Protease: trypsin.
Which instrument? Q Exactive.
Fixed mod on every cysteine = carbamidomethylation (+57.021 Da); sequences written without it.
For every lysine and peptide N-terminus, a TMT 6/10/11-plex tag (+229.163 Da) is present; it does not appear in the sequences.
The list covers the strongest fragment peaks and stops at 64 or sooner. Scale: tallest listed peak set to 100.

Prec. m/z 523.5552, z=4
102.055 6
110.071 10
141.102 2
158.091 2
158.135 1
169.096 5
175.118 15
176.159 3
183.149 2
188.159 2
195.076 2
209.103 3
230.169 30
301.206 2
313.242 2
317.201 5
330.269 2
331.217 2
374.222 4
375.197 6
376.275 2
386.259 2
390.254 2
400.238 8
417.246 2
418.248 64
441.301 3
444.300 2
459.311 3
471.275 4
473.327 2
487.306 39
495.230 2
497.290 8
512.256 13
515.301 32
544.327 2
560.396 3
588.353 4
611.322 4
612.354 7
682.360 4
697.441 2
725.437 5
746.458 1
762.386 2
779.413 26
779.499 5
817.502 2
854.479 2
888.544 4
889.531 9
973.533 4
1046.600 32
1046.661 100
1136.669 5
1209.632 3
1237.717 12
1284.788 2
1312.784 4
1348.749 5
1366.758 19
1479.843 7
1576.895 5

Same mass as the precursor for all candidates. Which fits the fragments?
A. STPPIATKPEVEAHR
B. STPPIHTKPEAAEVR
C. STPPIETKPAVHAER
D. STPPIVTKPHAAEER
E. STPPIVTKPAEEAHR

Option C.

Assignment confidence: 0.99
Marked peaks: 418.248 = b2 | 487.306 = a3 | 515.301 = b3 | 230.169 = intact tag | 779.413 = y7 | 1366.758 = y10 | 175.118 = y1 | 512.256 = y4 | 1237.717 = y9 | 110.071 = H immonium | 400.238 = b2-H2O | 497.290 = b3-H2O | 612.354 = b4 | 1479.843 = y11 | 375.197 = y3 | 102.055 = E immonium | 725.437 = b5 | 1576.895 = y12 | 1348.749 = y10-H2O | 1136.669 = y8 | 317.201 = b1 | 169.096 = PA internal | 1312.784 = b8 | 611.322 = y5 | 682.360 = y6 | 588.353 = ETK internal | 441.301 = TK-H2O internal | 459.311 = TK internal | 209.103 = HA internal | 1284.788 = a8 | 495.230 = y4-NH3 | 697.441 = a5 | 141.102 = PA-CO internal | 390.254 = a2 | 854.479 = b6 | 158.091 = y1-NH3 | 762.386 = y7-NH3